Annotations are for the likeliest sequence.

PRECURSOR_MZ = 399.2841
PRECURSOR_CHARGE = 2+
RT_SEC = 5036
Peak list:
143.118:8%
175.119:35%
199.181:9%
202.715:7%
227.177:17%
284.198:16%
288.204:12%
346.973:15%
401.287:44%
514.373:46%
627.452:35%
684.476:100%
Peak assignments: y6 at 684.476 | y4 at 514.373 | y3 at 401.287 | y1 at 175.119 | internal LL at 227.177 | b3 at 284.198 | y2 at 288.204 | internal LL-CO at 199.181
Leading candidate: LAVLLLR [about even, 45%] / IAVILIR [about even, 45%] / VALIILR [less likely, 10%]

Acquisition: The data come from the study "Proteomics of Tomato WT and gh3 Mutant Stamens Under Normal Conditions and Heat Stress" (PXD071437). Sample species: Solanum lycopersicum. Stamens ground, lysed in SDT buffer, FASP tryptic digestion, nano-UPLC coupled to Q Exactive Plus orbitrap mass spectrometer. Sample conditions: strain: Micro-Tom; material: stamens from 10 mm floral buds. The sample was digested using trypsin.